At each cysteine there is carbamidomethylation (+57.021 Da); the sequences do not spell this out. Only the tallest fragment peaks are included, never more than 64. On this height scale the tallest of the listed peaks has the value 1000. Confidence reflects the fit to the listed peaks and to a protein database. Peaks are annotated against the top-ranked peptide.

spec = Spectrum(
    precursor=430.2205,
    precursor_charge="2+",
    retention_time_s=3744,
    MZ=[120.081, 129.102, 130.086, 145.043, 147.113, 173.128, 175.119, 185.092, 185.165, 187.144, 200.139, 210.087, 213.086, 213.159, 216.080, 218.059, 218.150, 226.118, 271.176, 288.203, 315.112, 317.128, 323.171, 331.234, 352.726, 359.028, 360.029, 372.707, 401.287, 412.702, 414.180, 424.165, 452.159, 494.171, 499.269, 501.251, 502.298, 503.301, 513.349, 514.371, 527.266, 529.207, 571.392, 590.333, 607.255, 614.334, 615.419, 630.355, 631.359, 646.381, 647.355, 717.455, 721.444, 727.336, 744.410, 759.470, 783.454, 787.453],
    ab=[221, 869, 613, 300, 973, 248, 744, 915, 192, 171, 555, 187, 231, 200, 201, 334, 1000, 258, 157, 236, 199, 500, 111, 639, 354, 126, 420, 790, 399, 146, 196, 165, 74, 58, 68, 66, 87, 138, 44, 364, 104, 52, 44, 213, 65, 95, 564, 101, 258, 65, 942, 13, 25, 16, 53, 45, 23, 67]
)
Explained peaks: 147.11 (y1), 218.15 (y2), 331.23 (y3), 590.33 (y5), 647.36 (y6), 744.41 (y7), 372.71 (y7^2+), 213.09 (b2), 529.21 (b5), 129.10 (y1-H2O), 130.09 (y1-NH3), 200.14 (y2-H2O), 185.09 (a2), 315.11 (internal PGC), 317.13 (internal GCV), 414.18 (internal PGCV), 527.27 (internal PGCVL)
Best match: DPGCVLAK (50%); DPGCVIAK (50%)
Mass alone cannot separate the I and L versions.

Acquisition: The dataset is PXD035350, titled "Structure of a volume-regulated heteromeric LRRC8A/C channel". Organisms in this study: Homo sapiens and Mus musculus. Peptides were produced with trypsin as the protease. Data were collected on Orbitrap Exploris 480.